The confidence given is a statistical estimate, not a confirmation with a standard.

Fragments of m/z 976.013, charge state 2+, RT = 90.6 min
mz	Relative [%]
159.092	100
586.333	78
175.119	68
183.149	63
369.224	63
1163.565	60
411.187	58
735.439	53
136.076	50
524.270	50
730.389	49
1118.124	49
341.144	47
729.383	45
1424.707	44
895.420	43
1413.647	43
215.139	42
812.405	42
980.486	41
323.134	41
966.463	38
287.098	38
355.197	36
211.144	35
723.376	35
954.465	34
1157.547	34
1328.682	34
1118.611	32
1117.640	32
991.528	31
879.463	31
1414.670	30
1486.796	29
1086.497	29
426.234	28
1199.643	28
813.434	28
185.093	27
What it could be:
#1 LTLPLGGAAAVDEYLEYR, 90%
Modified residues: none | Cleavages seen: 4 of 17 | From protein: Protein FAM221A (FAM221A, A4D161) | Taxon: Homo sapiens | Precursor neutral mass: 1950.011 Da | Residues the ladder does not order: L1-T2, P4-A9, A10-Y17
Peak labels:
136.08 → imm Y
175.12 → y1
215.14 → b2
812.41 → y15^2+
1157.55 → y9

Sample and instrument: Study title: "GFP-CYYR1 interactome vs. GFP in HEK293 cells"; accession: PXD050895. Source organism: Homo sapiens. Sample details: strain: HEK293; material: cell lysate; extract: GFP-Trap affinity pull-down. The enzyme used for digestion was trypsin. Tandem mass spectra were obtained on Q Exactive HF-X by means of HCD fragmentation.